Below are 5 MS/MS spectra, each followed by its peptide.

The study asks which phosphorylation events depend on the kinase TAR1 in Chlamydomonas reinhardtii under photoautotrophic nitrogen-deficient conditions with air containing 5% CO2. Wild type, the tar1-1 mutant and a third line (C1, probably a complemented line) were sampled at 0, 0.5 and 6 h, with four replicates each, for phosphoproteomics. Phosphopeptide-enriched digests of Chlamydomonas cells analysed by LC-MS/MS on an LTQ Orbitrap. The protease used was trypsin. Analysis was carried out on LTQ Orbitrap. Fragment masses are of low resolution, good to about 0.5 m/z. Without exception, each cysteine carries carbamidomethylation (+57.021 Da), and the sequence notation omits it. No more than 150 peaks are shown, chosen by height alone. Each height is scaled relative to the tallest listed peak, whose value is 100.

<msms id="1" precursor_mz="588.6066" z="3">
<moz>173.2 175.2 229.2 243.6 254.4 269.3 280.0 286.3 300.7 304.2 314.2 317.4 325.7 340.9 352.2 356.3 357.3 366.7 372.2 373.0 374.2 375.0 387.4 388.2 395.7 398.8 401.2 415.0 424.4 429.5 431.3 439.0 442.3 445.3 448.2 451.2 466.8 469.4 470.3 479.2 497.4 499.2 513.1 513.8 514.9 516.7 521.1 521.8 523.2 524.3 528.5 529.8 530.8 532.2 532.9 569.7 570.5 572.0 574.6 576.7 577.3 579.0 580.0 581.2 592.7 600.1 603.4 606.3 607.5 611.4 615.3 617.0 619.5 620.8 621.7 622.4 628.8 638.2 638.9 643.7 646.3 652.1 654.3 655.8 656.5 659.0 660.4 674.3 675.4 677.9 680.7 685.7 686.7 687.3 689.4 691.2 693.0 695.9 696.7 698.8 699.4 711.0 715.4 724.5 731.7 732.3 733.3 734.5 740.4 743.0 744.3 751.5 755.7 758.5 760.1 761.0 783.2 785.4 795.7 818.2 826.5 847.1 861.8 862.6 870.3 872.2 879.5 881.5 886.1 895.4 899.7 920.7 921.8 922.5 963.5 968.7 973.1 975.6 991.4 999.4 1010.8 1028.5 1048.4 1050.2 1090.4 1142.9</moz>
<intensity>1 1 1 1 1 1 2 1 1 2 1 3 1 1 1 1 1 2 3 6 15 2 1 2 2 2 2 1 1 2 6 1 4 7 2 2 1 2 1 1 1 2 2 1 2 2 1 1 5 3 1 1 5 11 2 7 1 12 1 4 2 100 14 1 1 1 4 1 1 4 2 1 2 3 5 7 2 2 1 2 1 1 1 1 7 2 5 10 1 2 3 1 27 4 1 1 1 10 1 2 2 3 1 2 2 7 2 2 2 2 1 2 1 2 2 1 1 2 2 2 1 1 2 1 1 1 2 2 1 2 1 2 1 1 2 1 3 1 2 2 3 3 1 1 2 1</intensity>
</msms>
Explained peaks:
m/z 317.4: y3
m/z 374.2: y4
m/z 445.3: y5
m/z 603.4: y7
m/z 674.3: y8
m/z 523.2: y13++
m/z 572.0: y14++
m/z 622.4: b6
m/z 660.4: b15++
m/z 695.9: b16++
m/z 724.5: b17++
m/z 611.4: b15-H3PO4++
m/z 686.7: b16-H2O++
m/z 532.2: y6 or b13-H3PO4++
m/z 675.4: y8 iso1
Leading candidate: TGS(ph)PAQPAGGSVAASAGAAR, 85%; T(ph)GSPAQPAGGSVAASAGAAR, 10%
The site of the modification is ambiguous.
Order not shown by the fragments: T1-Q6, A8-V12, A14-S15, A18-R20

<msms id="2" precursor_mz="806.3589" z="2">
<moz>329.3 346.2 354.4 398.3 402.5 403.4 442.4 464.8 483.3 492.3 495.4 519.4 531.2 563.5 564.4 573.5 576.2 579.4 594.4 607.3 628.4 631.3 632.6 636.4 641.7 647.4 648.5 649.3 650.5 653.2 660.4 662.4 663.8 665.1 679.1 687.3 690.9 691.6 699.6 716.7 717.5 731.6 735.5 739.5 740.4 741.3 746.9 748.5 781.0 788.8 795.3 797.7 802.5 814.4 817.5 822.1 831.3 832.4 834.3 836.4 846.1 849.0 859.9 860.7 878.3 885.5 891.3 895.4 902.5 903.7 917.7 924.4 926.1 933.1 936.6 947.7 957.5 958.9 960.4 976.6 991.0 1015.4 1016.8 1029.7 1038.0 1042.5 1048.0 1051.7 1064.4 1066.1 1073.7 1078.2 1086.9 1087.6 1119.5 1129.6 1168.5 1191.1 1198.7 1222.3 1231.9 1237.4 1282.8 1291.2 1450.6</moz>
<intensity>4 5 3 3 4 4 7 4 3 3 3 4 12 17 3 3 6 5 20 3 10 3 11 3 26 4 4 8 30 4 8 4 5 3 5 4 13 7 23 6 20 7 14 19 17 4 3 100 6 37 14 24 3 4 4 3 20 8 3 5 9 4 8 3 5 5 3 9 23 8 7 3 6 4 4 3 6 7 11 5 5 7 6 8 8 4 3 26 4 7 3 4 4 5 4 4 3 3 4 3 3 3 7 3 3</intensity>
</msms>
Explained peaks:
m/z 346.2: y4
m/z 403.4: y5
m/z 531.2: y7
m/z 660.4: y8
m/z 717.5: y9
m/z 831.3: y10
m/z 902.5: y11
m/z 1129.6: y14
m/z 699.6: y16++
m/z 483.3: b4
m/z 895.4: b9
m/z 329.3: y4-NH3
m/z 814.4: y10-NH3
m/z 885.5: y11-NH3
m/z 1198.7: y15-H3PO4
m/z 650.5: y16-H3PO4++
m/z 442.4: b5-H3PO4
m/z 579.4: b6-H2O
m/z 1064.4: b11-NH3
m/z 1168.5: b14-H3PO4
m/z 1282.8: b16-H3PO4
m/z 797.7: p-H2O++
m/z 832.4: y10 iso1
Leading candidate: TLTS(ph)GGLANGEGAGGGGR, 85%; TLT(ph)SGGLANGEGAGGGGR, 10%
The site of the modification is ambiguous.
Order not shown by the fragments: T1-L2, T3-S4, G5-L7, G12-A13, G15-R18

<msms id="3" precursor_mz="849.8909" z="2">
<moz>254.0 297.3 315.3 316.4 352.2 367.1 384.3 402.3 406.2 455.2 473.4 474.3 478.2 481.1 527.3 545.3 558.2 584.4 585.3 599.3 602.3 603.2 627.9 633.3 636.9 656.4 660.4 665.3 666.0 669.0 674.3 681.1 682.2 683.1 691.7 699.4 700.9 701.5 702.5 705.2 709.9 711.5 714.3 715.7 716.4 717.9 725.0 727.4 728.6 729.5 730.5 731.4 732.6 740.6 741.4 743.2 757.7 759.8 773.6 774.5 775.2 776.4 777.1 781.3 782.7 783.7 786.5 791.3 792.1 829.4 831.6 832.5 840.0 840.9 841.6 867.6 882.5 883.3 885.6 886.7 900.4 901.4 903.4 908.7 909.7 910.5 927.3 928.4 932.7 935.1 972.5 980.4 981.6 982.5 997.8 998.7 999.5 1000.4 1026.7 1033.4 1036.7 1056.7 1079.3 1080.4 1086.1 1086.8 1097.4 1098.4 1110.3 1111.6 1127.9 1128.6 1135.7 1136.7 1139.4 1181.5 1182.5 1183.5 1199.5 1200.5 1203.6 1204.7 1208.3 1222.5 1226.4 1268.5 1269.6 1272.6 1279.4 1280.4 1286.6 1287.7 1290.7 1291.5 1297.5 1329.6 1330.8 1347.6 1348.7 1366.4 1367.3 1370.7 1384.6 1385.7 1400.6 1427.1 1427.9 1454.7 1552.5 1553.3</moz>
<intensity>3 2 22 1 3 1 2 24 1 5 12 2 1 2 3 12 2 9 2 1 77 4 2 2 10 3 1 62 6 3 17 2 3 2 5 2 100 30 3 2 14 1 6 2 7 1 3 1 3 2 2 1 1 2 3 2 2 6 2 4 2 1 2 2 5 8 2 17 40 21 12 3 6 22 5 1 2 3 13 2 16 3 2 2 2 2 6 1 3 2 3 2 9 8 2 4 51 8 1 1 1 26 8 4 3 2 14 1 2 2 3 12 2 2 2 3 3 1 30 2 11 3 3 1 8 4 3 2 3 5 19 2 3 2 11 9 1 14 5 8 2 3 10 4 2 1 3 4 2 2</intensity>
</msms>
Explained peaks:
m/z 315.3: y3
m/z 402.3: y4
m/z 473.4: y5
m/z 701.5: y7
m/z 885.6: y9
m/z 999.5: y10
m/z 1056.7: y11
m/z 1203.6: y12
m/z 1370.7: y13
m/z 927.3: b9
m/z 998.7: b10
m/z 1097.4: b11
m/z 1297.5: b13
m/z 1384.6: b14
m/z 455.2: y5-H2O
m/z 584.4: y6-H2O
m/z 1272.6: y13-H3PO4
m/z 636.9: y13-H3PO4++
m/z 1329.6: y14-H3PO4
m/z 665.3: y14-H3PO4++
m/z 700.9: y15-H3PO4++
m/z 545.3: b6-H3PO4
m/z 682.2: b7-H2O
m/z 716.4: b8-H3PO4
m/z 829.4: b9-H3PO4
m/z 900.4: b10-H3PO4
m/z 980.4: b10-H2O
m/z 1128.6: b12-H3PO4
m/z 1199.5: b13-H3PO4
m/z 1286.6: b14-H3PO4
m/z 1454.7: b16-H3PO4
m/z 602.3: y6 or b7-H3PO4
m/z 981.6: y10-H2O or b10-NH3
m/z 840.9: p-H2O++
m/z 474.3: y5 iso1
m/z 585.3: y6-H2O iso1
m/z 702.5: y7 iso1
m/z 886.7: y9 iso1
m/z 901.4: b10-H3PO4 iso1
m/z 928.4: b9 iso1
m/z 1000.4: y10 iso1
m/z 1098.4: b11 iso1
m/z 1200.5: b13-H3PO4 iso1
m/z 1204.7: y12 iso1
m/z 1287.7: b14-H3PO4 iso1
m/z 1330.8: y14-H3PO4 iso1
m/z 1385.7: b14 iso1
Leading candidate: SLAGS(ph)M(ox)GNLAVEASPAK, 90%; S(ph)LAGSM(ox)GNLAVEASPAK, 10%
The site of the modification is ambiguous.
Order not shown by the fragments: S1-G4, P15-K17

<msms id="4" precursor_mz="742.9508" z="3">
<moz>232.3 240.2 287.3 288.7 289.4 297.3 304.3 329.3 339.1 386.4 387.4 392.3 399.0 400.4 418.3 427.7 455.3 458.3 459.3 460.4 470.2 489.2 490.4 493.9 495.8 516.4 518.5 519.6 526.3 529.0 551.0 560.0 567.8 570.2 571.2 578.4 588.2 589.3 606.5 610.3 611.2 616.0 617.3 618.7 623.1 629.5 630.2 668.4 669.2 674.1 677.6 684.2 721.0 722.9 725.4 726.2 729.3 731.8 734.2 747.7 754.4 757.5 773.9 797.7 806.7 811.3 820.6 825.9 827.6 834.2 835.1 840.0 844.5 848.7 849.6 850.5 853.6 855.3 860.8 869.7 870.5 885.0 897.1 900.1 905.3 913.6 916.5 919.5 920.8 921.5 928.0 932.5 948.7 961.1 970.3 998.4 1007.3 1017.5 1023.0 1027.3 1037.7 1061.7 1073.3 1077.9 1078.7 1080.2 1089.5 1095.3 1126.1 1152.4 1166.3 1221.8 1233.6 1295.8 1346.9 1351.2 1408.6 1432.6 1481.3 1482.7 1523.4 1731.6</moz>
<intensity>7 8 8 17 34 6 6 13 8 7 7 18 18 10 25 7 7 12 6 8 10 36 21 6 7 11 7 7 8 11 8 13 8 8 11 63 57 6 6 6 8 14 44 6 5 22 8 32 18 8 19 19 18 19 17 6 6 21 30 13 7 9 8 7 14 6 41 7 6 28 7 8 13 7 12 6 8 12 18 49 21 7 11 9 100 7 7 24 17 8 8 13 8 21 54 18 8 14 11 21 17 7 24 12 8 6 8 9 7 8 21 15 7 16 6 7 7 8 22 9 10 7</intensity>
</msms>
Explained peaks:
m/z 232.3: y2
m/z 289.4: y3
m/z 418.3: y4
m/z 489.2: y5
m/z 617.3: y7
m/z 932.5: y10
m/z 820.6: y17++
m/z 885.0: y18++
m/z 287.3: b3
m/z 588.2: b6
m/z 1095.3: b11
m/z 1166.3: b12
m/z 869.7: b18++
m/z 905.3: b19++
m/z 970.3: b20++
m/z 998.4: b21++
m/z 729.3: y8-NH3
m/z 722.9: y16-H3PO4++
m/z 570.2: b6-H2O
m/z 571.2: b6-NH3
m/z 754.4: b8-H3PO4
m/z 1007.3: b10-NH3
m/z 860.8: b18-H2O++
m/z 920.8: b20-H3PO4++
m/z 834.2: b17++ or b8-H2O
m/z 589.3: b6 iso1
Leading candidate: TANGDEPS(ph)GDAAEGEEGAAEGGR, 95%; T(ph)ANGDEPSGDAAEGEEGAAEGGR, 5%
The site of the modification is ambiguous.
Order not shown by the fragments: T1-N3, G4-D5, P7-A11, G14-E16, G17-A18, G22-R23

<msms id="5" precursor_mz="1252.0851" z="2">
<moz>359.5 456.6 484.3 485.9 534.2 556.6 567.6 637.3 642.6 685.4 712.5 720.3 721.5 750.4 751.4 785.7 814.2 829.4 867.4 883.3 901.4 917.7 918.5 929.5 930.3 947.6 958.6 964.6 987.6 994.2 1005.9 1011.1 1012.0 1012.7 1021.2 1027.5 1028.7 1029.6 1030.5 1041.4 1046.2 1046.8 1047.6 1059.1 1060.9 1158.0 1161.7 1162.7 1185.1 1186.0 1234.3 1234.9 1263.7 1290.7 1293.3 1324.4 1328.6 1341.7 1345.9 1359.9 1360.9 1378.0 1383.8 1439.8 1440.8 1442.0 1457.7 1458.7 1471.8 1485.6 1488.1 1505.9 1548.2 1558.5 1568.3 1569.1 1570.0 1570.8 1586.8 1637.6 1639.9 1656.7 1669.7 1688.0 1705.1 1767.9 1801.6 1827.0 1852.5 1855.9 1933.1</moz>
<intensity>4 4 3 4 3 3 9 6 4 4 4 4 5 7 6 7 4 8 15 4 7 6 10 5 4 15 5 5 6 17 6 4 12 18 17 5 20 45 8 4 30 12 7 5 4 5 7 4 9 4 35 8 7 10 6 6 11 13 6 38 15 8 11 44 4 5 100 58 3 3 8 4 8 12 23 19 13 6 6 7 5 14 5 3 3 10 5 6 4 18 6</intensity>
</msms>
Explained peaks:
m/z 637.3: y5
m/z 750.4: y6
m/z 1457.7: y12
m/z 1656.7: y14
m/z 1855.9: y16
m/z 1059.1: y18++
m/z 918.5: b9
m/z 1046.2: b10
m/z 1586.8: b15
m/z 947.6: y8-H3PO4
m/z 1027.5: y8-H2O
m/z 1161.7: y10-H3PO4
m/z 1359.9: y12-H3PO4
m/z 1639.9: y14-NH3
m/z 1767.9: y15-NH3
m/z 484.3: b5-NH3
m/z 829.4: b8-H2O
m/z 901.4: b9-NH3
m/z 1029.6: b10-NH3
m/z 1328.6: b13-NH3
m/z 1028.7: b10-H2O or y8-NH3
m/z 1030.5: b10-NH3 iso1
m/z 1162.7: y10-H3PO4 iso1
m/z 1360.9: y12-H3PO4 iso1
Leading candidate: GNSQNFAQAQPTTLQS(ph)LYDLAR, 99%
Order not shown by the fragments: G1-Q4, N5-F6, A7-Q8, P11-Q15, Y18-R22